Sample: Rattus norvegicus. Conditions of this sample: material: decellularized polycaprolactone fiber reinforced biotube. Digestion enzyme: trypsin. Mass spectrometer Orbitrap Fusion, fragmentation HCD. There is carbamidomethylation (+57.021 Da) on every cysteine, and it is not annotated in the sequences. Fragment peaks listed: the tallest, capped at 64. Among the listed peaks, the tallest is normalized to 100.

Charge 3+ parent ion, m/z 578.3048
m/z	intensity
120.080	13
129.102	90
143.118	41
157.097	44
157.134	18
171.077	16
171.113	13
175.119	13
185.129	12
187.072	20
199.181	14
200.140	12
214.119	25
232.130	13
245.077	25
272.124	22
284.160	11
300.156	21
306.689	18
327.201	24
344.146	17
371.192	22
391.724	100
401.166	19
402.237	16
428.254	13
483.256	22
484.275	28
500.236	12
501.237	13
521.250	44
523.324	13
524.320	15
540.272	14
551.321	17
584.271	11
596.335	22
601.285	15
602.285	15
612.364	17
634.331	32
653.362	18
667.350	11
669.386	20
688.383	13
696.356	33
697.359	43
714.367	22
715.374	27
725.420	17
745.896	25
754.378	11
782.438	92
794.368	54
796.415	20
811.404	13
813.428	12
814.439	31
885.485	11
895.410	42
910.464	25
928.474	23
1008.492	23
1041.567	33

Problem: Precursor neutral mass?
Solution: 1731.893 Da; that is (m/z − 1.00728) times 3.

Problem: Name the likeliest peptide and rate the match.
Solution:
- IADALLQLTCISCVR	0.99

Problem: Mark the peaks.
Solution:
a2 157.134
y1 175.119
b2 185.129
b3 300.156
b4 371.192
b5 484.275
y4 521.250
y5 634.331
b7 725.420
y6 794.368
y7 895.410
y8 1008.492

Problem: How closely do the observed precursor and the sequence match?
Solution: The calculated m/z equals 578.3077; accordingly, the error equals -5.0 ppm.

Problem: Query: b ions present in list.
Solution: b2, b3, b4, b5 and b7.